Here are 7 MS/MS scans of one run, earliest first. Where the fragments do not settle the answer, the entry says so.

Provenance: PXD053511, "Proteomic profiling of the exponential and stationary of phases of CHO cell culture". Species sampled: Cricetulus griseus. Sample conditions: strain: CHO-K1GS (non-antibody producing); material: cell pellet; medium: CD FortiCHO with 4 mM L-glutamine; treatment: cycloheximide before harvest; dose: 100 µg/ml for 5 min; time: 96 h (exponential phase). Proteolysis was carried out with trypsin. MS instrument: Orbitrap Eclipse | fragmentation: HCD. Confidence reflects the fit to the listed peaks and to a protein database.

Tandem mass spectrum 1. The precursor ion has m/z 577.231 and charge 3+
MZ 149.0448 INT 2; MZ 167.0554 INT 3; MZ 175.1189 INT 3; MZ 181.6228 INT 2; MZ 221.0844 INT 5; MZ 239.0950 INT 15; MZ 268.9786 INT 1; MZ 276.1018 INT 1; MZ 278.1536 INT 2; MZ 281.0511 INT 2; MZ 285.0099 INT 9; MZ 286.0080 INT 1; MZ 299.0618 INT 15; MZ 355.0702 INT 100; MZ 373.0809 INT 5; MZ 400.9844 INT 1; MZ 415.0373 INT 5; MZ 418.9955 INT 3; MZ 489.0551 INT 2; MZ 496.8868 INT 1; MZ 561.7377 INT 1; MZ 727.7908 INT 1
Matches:
1. M[Oxidation]QC[Carbamidomethyl]AAEEEEKDDMK | 0.60
Assigned peaks: 278.1536 = y2 +MK; 727.7908 = y12^2; 276.1018 = b2 +M[Oxidation]Q

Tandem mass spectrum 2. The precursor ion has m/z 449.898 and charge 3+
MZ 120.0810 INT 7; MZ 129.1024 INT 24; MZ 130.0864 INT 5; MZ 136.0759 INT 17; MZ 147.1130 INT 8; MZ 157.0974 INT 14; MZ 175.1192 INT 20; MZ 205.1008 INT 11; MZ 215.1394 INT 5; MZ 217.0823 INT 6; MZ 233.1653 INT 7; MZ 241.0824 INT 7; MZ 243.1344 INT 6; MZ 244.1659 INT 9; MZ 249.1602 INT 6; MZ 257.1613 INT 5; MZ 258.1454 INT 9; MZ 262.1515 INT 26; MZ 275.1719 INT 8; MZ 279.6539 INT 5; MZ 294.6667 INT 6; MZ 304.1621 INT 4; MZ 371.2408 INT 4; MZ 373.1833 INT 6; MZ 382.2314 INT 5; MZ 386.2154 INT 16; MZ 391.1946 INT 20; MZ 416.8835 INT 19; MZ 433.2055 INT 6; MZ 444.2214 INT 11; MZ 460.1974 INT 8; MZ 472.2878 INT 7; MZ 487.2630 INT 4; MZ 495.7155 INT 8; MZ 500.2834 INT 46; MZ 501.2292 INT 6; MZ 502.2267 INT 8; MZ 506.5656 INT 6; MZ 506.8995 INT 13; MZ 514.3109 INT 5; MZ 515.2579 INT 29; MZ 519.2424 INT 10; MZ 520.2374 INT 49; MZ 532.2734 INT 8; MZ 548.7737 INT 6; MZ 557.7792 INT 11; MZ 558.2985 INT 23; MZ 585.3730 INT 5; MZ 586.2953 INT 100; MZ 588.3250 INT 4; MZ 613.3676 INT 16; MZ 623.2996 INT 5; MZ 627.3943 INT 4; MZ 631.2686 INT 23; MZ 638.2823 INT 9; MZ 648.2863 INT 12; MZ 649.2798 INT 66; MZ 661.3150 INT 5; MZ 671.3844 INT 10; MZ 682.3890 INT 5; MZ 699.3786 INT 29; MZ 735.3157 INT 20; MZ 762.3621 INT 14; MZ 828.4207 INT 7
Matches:
1. RITELSEEDQK | 0.99
Assigned peaks: 147.1130 = y1 +K; 275.1719 = y2 +Q; 519.2424 = y4 +ED; 648.2863 = y5 +E; 735.3157 = y6 +S; 371.2408 = b3 +RIT; 500.2834 = b4 +E; 613.3676 = b5 +L; 129.1024 = y1-18; 130.0864 = y1-17; 257.1613 = y2-18; 258.1454 = y2-17; 501.2292 = y4-18; 682.3890 = b6-18; 472.2878 = a4; 585.3730 = a5; 444.2214 = precursor-17^3
Looks chimeric with: SRAEAALEEESR, charge 3, m/z 449.89; its peaks: 175.1192 = y1; 262.1515 = y2; 391.1946 = y3; 515.2579 = b5; 520.2374 = y4; 586.2953 = b6; 649.2798 = y5; 699.3786 = b7; 762.3621 = y6; 828.4207 = b8

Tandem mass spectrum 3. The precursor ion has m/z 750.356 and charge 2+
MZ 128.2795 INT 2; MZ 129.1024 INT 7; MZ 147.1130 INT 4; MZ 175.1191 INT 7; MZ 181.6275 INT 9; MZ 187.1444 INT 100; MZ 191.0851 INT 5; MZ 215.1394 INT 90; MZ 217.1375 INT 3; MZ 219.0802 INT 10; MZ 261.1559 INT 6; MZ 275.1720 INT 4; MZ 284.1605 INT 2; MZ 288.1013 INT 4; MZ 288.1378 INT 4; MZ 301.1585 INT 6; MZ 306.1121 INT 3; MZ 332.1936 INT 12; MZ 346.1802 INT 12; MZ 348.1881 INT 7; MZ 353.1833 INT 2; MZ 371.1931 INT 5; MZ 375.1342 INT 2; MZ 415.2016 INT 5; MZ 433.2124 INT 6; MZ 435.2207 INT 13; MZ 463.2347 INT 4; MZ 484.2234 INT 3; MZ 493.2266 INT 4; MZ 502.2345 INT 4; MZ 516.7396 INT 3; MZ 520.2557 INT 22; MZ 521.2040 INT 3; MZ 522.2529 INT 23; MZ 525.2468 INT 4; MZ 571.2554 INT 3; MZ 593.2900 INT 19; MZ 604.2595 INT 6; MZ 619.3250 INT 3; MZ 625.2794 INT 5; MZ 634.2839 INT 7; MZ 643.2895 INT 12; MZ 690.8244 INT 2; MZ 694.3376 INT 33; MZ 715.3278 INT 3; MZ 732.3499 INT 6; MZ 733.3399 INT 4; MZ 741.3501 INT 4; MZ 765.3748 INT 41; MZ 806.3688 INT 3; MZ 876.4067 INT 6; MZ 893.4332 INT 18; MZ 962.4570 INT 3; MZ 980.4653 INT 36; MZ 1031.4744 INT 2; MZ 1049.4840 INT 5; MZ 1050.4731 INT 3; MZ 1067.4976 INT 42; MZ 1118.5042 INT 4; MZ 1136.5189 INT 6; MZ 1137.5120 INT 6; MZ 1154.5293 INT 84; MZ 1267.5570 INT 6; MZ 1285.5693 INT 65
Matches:
1. TLMSSSQATASSSNK | 0.99
Assigned peaks: 147.1130 = y1 +K; 261.1559 = y2 +N; 348.1881 = y3 +S; 435.2207 = y4 +S; 522.2529 = y5 +S; 593.2900 = y6 +A; 694.3376 = y7 +T; 765.3748 = y8 +A; 893.4332 = y9 +Q; 980.4653 = y10 +S; 1067.4976 = y11 +S; 1154.5293 = y12 +S; 1285.5693 = y13 +M; 643.2895 = y13^2; 215.1394 = b2 +TL; 346.1802 = b3 +M; 433.2124 = b4 +S; 806.3688 = b8; 129.1024 = y1-18; 876.4067 = y9-17; 962.4570 = y10-18; 1049.4840 = y11-18; 1050.4731 = y11-17; 525.2468 = y11-18^2; 1136.5189 = y12-18; 1137.5120 = y12-17; 1267.5570 = y13-18; 634.2839 = y13-18^2; 690.8244 = y14-18^2; 415.2016 = b4-18; 502.2345 = b5-18; 187.1444 = a2; 741.3501 = precursor-18^2; 191.0851 = internal-MS-28; 219.0802 = internal-MS; 288.1013 = internal-MSS-18; 306.1121 = internal-MSS

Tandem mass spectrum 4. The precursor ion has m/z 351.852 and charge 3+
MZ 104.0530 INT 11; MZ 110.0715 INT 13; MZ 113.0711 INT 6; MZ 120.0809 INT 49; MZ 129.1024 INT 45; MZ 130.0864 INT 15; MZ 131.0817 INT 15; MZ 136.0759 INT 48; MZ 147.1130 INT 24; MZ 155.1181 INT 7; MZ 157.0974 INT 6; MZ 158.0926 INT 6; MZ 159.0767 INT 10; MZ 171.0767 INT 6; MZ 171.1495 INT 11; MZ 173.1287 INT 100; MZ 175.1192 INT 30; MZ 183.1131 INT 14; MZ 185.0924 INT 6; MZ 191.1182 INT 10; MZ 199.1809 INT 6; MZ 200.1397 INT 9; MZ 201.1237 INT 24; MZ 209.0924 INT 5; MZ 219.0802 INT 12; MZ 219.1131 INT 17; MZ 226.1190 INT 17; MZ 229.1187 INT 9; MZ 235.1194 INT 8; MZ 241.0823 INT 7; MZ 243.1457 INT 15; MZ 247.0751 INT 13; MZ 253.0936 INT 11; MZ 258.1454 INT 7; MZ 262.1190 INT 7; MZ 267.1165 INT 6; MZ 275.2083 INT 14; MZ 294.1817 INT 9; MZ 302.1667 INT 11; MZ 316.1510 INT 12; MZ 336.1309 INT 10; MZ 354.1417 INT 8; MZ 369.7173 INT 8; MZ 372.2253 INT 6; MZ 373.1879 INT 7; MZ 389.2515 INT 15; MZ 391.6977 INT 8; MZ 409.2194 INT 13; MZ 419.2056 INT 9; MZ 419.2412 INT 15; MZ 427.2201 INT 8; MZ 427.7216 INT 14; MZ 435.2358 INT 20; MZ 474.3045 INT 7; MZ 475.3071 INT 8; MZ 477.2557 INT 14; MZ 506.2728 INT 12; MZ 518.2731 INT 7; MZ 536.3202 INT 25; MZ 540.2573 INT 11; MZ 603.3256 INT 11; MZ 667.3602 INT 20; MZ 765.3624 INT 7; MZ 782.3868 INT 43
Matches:
1. ASLDMFNKK | 0.99
Assigned peaks: 147.1130 = y1 +K; 275.2083 = y2 +K; 389.2515 = y3 +N; 536.3202 = y4 +F; 667.3602 = y5 +M; 782.3868 = y6 +D; 391.6977 = y6^2; 159.0767 = b2 +AS; 129.1024 = y1-18; 130.0864 = y1-17; 372.2253 = y3-17; 765.3624 = y6-17; 131.0817 = a2; 316.1510 = internal-SLD; 104.0530 = imm. M; 120.0809 = imm. F

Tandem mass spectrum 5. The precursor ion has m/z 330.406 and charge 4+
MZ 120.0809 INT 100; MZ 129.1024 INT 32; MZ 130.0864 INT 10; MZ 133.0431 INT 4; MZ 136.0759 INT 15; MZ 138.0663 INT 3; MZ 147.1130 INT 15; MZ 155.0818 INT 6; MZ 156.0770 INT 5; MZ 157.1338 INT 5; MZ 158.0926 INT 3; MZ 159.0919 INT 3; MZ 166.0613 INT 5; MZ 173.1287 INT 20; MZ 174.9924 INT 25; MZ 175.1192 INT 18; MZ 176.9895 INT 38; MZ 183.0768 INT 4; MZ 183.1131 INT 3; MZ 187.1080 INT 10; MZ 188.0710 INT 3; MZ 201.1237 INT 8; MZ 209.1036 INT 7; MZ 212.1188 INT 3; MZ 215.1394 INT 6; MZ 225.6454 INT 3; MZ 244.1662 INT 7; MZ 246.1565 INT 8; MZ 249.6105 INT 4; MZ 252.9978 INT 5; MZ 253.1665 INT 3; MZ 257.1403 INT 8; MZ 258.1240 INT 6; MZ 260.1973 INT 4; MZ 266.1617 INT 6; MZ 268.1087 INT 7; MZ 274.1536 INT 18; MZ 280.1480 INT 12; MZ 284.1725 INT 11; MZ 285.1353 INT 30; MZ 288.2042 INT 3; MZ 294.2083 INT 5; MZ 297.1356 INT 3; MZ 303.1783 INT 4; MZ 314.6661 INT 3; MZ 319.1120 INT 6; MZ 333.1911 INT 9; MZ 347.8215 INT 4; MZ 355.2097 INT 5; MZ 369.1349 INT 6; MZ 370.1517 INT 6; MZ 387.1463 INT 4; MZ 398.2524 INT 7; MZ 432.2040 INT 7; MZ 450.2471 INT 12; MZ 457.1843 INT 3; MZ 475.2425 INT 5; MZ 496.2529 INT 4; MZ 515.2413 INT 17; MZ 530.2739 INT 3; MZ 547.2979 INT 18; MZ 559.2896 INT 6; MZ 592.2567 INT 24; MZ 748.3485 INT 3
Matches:
1. FHFGDSLC[Carbamidomethyl]AHK | 0.99
Assigned peaks: 147.1130 = y1 +K; 284.1725 = y2 +H; 355.2097 = y3 +A; 515.2413 = y4 +C[Carbamidomethyl]; 258.1240 = y4^2; 314.6661 = y5^2 +L; 285.1353 = b2 +FH; 432.2040 = b3 +F; 129.1024 = y1-18; 130.0864 = y1-17; 266.1617 = y2-18; 249.6105 = y4-17^2; 257.1403 = a2; 369.1349 = internal-C[Carbamidomethyl]AH; 457.1843 = internal-HFGD; 120.0809 = imm. F; 133.0431 = imm. C(cam)

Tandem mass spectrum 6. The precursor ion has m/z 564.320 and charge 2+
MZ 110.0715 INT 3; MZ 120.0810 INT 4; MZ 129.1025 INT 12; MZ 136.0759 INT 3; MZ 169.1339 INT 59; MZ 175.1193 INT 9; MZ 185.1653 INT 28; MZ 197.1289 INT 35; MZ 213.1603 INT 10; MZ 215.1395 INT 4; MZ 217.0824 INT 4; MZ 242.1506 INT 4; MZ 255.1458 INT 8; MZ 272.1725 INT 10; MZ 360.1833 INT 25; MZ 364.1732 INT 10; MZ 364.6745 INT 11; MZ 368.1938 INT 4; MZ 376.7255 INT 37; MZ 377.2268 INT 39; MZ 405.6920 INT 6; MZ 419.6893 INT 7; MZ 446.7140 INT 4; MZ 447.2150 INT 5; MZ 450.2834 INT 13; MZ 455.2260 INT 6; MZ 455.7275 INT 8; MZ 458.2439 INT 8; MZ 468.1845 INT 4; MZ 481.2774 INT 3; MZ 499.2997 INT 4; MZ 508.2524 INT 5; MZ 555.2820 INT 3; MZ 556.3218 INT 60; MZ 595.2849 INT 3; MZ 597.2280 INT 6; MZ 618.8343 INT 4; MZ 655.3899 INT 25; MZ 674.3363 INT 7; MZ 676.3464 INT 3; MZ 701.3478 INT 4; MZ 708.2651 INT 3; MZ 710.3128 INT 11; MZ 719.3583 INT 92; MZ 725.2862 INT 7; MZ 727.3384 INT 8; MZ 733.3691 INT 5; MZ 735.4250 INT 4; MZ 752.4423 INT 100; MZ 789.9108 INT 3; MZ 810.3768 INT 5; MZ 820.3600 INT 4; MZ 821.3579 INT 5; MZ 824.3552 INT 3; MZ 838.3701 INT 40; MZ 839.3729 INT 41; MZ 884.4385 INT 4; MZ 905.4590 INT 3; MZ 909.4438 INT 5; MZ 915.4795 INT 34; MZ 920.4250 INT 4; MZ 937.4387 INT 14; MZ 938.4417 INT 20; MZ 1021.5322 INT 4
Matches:
1. VIPVPGTTSEK | 0.60
Assigned peaks: 719.3583 = y7; 360.1833 = y7^2; 915.4795 = y9 +PV; 458.2439 = y9^2; 213.1603 = b2 +VI; 129.1025 = y1-18; 701.3478 = y7-18; 185.1653 = a2
Looks chimeric with: IQEHSDQVPVGNIPR, charge 3, m/z 563.63; its peaks: 175.1193 = y1; 242.1506 = b2; 272.1725 = y2; 499.2997 = y4; 508.2524 = b4; 556.3218 = y5; 595.2849 = b5; 655.3899 = y6; 710.3128 = b6; 752.4423 = y7; 838.3701 = b7; 937.4387 = b8

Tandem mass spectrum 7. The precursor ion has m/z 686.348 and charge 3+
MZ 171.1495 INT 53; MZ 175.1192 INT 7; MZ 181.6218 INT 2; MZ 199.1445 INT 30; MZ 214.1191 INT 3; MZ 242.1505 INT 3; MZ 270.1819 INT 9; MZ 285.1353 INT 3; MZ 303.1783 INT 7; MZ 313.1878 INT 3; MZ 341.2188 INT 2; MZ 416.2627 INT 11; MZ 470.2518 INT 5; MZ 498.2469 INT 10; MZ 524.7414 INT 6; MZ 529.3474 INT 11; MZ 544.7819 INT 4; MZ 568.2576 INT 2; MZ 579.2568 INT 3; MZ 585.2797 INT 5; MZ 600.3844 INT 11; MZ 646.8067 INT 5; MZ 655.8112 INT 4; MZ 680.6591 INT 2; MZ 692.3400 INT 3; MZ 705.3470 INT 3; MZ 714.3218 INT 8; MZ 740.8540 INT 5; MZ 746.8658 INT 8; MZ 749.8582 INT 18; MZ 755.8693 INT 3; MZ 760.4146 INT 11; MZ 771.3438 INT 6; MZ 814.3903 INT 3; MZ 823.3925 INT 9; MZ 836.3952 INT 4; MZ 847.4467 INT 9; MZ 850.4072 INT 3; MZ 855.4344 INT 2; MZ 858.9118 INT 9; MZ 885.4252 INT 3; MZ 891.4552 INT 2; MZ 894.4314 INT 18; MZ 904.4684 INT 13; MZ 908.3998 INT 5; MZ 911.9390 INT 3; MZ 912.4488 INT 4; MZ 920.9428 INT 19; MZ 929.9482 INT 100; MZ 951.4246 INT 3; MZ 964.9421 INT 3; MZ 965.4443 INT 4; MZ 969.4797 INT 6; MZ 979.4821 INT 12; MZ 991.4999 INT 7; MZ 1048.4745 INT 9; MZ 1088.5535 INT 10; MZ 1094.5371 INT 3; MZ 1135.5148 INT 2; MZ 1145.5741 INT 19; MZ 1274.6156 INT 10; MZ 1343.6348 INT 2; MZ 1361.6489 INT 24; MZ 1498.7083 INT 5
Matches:
1. VVAAAFHSEGPSGSC[Carbamidomethyl]ALLQR | 0.99
Assigned peaks: 175.1192 = y1 +R; 303.1783 = y2 +Q; 416.2627 = y3 +L; 529.3474 = y4 +L; 600.3844 = y5 +A; 760.4146 = y6 +C[Carbamidomethyl]; 847.4467 = y7 +S; 904.4684 = y8 +G; 991.4999 = y9 +S; 1088.5535 = y10 +P; 544.7819 = y10^2; 1145.5741 = y11 +G; 1274.6156 = y12 +E; 1361.6489 = y13 +S; 1498.7083 = y14 +H; 749.8582 = y14^2; 823.3925 = y15^2 +F; 858.9118 = y16^2 +A; 894.4314 = y17^2 +A; 929.9482 = y18^2 +A; 979.4821 = y19^2 +V; 199.1445 = b2 +VV; 270.1819 = b3 +A; 341.2188 = b4 +A; 969.4797 = b10; 1343.6348 = y13-18; 740.8540 = y14-18^2; 814.3903 = y15-18^2; 885.4252 = y17-18^2; 920.9428 = y18-18^2; 171.1495 = a2; 214.1191 = internal-AAA; 242.1505 = internal-LQ; 285.1353 = internal-FH; 313.1878 = internal-VAAA